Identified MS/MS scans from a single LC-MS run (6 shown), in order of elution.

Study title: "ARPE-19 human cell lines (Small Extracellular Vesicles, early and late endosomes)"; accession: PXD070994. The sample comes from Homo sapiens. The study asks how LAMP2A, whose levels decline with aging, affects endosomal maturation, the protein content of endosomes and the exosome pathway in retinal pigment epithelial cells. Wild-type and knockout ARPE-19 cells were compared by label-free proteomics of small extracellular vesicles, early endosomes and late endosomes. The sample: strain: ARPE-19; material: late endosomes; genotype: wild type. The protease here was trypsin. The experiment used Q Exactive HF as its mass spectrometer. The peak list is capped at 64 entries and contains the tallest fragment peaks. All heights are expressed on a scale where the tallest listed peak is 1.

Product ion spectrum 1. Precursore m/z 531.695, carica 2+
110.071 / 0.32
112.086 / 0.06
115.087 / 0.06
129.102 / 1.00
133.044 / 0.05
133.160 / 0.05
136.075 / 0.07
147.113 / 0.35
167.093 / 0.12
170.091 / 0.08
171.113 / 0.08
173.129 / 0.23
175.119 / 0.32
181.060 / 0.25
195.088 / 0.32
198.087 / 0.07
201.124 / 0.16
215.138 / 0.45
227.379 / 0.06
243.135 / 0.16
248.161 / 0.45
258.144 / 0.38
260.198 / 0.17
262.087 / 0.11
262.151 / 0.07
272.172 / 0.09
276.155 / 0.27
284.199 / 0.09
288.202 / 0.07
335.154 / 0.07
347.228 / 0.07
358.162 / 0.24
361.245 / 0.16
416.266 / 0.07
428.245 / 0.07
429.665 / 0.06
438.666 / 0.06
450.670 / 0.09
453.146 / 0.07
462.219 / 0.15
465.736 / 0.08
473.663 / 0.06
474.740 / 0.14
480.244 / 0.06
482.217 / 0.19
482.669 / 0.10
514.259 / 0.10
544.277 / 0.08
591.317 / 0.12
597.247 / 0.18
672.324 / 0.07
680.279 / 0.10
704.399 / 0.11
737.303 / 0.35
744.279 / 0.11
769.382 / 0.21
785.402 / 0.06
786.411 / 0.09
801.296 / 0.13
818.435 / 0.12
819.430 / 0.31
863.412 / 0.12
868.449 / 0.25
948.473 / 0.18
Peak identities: 175.119 = y1 +R, 335.154 = y2 +C(+57.02), 482.217 = y3 +F, 597.247 = y4 +D, 744.279 = y5 +M(+15.99), 801.296 = y6 +G, 262.087 = b2 +NM(+15.99), 680.279 = y5-CH4SO, 737.303 = y6-CH4SO, 198.087 = b2-CH4SO, 112.086 = immonium R-NH3, 133.044 = immonium C(cam)
Sequence: NM(+15.99)GM(+15.99)DFC(+57.02)R 0.90
Elemental formula: C40H63N13O15S3
Explained intensity: 17%
Bond coverage: 6 of 7
Protein match: Procollagen-lysine,2-oxoglutarate 5-dioxygenase 2 (PLOD2, O00469)
Species: Homo sapiens

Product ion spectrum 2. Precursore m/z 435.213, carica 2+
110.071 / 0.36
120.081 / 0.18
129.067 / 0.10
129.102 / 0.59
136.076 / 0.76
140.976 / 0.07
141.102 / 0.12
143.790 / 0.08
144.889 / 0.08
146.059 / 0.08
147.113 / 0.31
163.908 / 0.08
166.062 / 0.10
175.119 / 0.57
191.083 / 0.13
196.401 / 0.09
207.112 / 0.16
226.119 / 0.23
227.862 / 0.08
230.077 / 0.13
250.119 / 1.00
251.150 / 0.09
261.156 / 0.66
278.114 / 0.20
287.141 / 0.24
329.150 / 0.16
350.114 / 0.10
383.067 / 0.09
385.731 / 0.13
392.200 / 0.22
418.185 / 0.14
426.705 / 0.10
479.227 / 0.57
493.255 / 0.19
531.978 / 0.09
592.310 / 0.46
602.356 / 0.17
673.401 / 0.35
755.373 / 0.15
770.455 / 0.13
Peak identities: 147.113 = y1 +K, 261.156 = y2 +N, 392.200 = y3 +M, 479.227 = y4 +S, 592.310 = y5 +L, 755.373 = y6 +Y, 278.114 = b2 +NY, 129.102 = y1-H2O, 250.119 = a2, 426.705 = precursor-NH3²⁺, 136.076 = immonium Y
Sequence: NYLSMNK 0.99
Elemental formula: C37H60N10O12S
Explained intensity: 53%
Bond coverage: 6 of 6
Protein match: Beta-galactoside alpha-2,6-sialyltransferase 1 (ST6GAL1, P15907)
Species: Homo sapiens

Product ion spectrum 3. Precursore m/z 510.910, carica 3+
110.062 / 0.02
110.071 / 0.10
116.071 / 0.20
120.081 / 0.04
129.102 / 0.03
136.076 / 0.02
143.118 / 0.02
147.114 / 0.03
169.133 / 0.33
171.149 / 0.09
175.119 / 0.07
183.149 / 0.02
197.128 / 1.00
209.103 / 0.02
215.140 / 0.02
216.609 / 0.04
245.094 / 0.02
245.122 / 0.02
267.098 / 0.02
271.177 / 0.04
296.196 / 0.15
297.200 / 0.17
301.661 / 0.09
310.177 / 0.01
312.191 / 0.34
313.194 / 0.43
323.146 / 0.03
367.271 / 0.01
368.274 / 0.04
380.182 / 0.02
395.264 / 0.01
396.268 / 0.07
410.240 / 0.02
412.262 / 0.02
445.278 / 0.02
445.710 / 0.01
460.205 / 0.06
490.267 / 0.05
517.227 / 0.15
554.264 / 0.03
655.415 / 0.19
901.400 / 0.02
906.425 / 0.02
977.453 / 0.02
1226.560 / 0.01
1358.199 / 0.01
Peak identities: 147.114 = y1 +K, 310.177 = y2 +Y, 554.264 = y4 +PM(+15.99), 901.400 = y7 +EFA, 209.103 = b2 +HA, 323.146 = b4 +GG, 460.205 = b5 +H, 517.227 = b6 +G, 380.182 = b8²⁺ +IE, 906.425 = b9 +F, 977.453 = b10 +A, 129.102 = y1-H2O, 490.267 = y4-CH4SO, 110.071 = immonium H, 120.081 = immonium F, 136.076 = immonium Y
Sequence: HAGGHGIEFAPM(+15.99)YK 0.90
Elemental formula: C69H99N19O19S
Explained intensity: 16%
Bond coverage: 10 of 13
Protein match: Discoidin domain-containing receptor 2 (DDR2, Q16832)
Species: Homo sapiens

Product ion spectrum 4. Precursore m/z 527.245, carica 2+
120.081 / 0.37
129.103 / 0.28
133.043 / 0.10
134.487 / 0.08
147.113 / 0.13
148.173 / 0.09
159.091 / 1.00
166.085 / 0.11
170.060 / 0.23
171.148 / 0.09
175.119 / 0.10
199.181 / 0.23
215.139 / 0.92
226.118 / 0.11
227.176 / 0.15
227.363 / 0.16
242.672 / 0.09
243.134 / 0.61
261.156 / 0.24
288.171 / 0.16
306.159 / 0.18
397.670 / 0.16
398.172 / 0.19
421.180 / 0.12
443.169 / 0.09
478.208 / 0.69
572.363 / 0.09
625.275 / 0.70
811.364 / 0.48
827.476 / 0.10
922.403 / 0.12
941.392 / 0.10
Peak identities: 147.113 = y1 +K, 261.156 = y2 +N, 421.180 = y3 +C(+57.02), 478.208 = y4 +G, 625.275 = y5 +F, 811.364 = y6 +W, 243.134 = b2 +LE, 129.103 = y1-H2O, 397.670 = y6-NH3²⁺, 215.139 = a2, 120.081 = immonium F, 133.043 = immonium C(cam), 159.091 = immonium W
Sequence: LEWFGC(+57.02)NK 0.99
Elemental formula: C48H68N12O13S
Explained intensity: 70%
Bond coverage: 6 of 7
Protein match: Ribitol 5-phosphate transferase FKRP (FKRP, Q9H9S5)
Species: Homo sapiens

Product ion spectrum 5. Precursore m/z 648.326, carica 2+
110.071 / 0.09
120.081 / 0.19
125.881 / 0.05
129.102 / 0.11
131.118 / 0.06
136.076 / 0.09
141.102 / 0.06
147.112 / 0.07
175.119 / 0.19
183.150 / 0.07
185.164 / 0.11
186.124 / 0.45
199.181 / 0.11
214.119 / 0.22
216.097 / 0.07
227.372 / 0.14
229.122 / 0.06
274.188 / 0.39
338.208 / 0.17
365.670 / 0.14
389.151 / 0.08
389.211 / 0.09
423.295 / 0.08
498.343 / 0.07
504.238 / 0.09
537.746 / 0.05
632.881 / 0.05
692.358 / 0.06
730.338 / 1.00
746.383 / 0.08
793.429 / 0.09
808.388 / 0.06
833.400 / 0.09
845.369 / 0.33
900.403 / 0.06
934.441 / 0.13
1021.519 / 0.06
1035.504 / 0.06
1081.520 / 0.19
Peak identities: 175.119 = y1 +R, 274.188 = y2 +V, 389.211 = y3 +D, 504.238 = y4 +D, 730.338 = y6 +PE, 365.670 = y6²⁺, 845.369 = y7 +D, 338.208 = b3 +(-17.03)-QLL
Sequence: (-17.03)-QLLIDPEDDVR 0.99
Elemental formula: C56H90N14O21
Explained intensity: 43%
Bond coverage: 7 of 10

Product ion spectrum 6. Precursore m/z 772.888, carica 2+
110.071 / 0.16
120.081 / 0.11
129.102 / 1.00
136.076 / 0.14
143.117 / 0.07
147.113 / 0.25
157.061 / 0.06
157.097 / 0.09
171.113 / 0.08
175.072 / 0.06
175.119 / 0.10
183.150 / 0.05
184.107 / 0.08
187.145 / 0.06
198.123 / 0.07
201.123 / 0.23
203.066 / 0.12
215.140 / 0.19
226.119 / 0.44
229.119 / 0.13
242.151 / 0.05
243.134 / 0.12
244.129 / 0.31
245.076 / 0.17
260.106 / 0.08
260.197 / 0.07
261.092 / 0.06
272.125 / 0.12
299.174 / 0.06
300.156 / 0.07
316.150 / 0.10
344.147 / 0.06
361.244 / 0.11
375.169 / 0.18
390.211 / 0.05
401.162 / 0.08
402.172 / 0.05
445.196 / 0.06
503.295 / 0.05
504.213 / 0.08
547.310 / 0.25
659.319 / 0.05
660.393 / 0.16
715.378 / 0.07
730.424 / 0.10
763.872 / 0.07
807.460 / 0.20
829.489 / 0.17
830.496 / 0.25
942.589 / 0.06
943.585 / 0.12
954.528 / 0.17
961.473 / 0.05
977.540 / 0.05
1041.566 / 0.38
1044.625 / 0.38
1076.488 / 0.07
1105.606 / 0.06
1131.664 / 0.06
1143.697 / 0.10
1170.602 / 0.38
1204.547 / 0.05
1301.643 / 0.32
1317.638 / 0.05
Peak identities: 147.113 = y1 +K, 260.197 = y2 +L, 361.244 = y3 +T, 547.310 = y5 +GE, 660.393 = y6 +L, 807.460 = y7 +F, 954.528 = y8 +F, 1041.566 = y9 +S, 1170.602 = y10 +E, 1301.643 = y11 +M, 715.378 = y12²⁺ +K, 244.129 = b2 +DK, 375.169 = b3 +M, 504.213 = b4 +E, 129.102 = y1-H2O, 226.119 = b2-H2O, 300.156 = int LGE, 120.081 = immonium F
Sequence: DKMESFFLGETLK 0.99
Elemental formula: C70H109N15O22S
Explained intensity: 50%
Bond coverage: 11 of 12
Protein match: Endoplasmic reticulum mannosyl-oligosaccharide 1,2-alpha-mannosidase (MAN1B1, Q9UKM7)
Species: Homo sapiens
Probable second peptide in the scan: GVDEVTIVNILTNR/2 at m/z 771.93, with 157.097 = b2, 175.119 = y1, 272.125 = b3, 390.211 = y3, 503.295 = y4, 730.424 = y6, 829.489 = y7